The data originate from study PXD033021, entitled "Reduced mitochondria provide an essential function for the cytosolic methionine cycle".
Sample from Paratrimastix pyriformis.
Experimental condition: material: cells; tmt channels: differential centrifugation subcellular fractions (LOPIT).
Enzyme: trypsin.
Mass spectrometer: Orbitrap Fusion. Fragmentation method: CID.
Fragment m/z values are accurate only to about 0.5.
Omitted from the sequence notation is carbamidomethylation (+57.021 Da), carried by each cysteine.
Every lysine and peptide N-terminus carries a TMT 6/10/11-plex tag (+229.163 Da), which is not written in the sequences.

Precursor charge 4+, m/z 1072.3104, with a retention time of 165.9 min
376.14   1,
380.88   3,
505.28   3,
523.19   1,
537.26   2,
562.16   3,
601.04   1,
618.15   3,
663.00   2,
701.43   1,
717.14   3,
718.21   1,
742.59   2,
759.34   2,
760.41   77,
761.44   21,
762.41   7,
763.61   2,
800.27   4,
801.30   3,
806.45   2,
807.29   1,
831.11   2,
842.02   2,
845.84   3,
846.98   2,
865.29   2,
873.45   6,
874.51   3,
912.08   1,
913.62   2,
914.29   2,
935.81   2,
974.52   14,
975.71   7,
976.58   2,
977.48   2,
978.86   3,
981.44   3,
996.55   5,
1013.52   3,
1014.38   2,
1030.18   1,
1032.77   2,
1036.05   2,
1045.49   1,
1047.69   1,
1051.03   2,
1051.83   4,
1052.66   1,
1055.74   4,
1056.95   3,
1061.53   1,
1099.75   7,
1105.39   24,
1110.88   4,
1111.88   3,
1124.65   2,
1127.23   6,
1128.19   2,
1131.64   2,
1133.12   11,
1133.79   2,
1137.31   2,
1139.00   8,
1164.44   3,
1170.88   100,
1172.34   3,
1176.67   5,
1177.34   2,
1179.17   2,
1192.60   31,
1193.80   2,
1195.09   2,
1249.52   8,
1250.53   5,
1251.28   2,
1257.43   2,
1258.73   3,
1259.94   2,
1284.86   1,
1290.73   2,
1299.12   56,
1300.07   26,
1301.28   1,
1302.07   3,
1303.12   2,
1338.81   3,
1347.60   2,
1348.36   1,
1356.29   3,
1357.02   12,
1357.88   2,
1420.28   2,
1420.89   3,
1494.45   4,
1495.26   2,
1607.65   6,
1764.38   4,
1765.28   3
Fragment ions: 760.41 y5+ | 1299.12 b22++ | 1192.60 b20++ | 761.44 y5+ isotope | 974.52 y7+ | 1249.52 b21++ | 975.71 y7+ isotope | 873.45 y6+ | 1356.29 b23++ | 380.88 y5++ | 874.51 y6+ isotope | 562.16 y3+ | 1258.73 b10+ | 505.28 y2+ | 1420.28 b24++
Likeliest peptide: TLVGDDTVLDPVVEEISHAYNVDQM(+15.99)NIVTLPTGEK (0.99)
Molecular formula: C182[13C]8H307N43[15N]2O64S; Calculated monoisotopic mass: 4285.2081 Da; Mass error: +1.0 ppm; Source protein: F-actin-capping protein subunit alpha (PAPYR_4139, A0ABQ8UKL0); Protein positions: 32-66; Residues whose order the peaks leave open: T1-D10, P11-Y20, M25-V28, P31-T32, E34-K35